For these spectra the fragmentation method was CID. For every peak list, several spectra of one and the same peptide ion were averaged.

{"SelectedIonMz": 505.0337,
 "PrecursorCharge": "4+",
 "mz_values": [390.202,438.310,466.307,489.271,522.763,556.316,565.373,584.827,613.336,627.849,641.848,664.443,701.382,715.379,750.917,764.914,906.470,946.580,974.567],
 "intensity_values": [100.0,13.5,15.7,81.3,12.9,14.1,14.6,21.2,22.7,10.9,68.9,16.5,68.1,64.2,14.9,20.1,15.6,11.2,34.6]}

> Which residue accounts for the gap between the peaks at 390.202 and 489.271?
The gap is 99.069, which matches valine (V), residue mass 99.068.

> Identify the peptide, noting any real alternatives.
  RLPVVVYFHGGGFVVGSAR 99%

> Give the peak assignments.
y4 390.202
a4 438.310
b4 466.307
y5 489.271
b9++ 556.316
b5 565.373
b10++ 584.827
b11++ 613.336
b12++ 641.848
b6 664.443
b13++ 715.379
b14++ 764.914
y10 906.470
a8 946.580
b8 974.567

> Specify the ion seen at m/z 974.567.
The peak at m/z 974.567 is b8: the first 8 residues (RLPVVVYF), charge 1+.